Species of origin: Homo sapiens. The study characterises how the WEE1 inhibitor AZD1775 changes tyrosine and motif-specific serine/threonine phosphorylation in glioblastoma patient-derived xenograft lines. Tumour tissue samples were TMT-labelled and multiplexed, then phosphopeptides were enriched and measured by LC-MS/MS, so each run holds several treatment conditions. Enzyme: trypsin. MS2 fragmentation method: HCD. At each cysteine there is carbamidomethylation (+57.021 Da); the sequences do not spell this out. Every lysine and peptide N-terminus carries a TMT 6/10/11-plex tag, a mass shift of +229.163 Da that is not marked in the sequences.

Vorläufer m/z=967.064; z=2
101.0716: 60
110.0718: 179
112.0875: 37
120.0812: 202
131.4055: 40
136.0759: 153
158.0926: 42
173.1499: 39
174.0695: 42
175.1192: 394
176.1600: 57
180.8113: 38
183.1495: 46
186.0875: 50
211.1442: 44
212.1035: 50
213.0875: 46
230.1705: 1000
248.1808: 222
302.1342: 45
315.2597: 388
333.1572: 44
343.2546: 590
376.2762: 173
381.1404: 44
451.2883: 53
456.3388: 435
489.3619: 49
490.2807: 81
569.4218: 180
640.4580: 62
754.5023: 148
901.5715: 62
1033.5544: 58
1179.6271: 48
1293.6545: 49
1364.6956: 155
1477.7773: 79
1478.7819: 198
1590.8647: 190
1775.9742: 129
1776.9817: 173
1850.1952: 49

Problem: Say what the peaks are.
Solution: imm. Q 101.0716, imm. R-17 112.0875, imm. F 120.0812, y1-17 158.0926, y1 175.1192, int(AN) 186.0875, cleaved tag 230.1705, int(TEA) 302.1342, a1 315.2597, int(ANF) 333.1572, b1 343.2546, b2 456.3388, y4 490.2807, b3 569.4218, b4 640.4580, b5 754.5023, b6 901.5715, y10 1179.6271, y11 1293.6545, y12 1364.6956, y13 1477.7773, y14 1590.8647

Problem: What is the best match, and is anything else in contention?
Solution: ILLANFLAQTEALMR (confident)

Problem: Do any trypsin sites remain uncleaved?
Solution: None present.

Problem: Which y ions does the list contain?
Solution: y1, y4, y10, y11, y12, y13 and y14.

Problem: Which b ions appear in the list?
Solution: b1, b2, b3, b4, b5 and b6.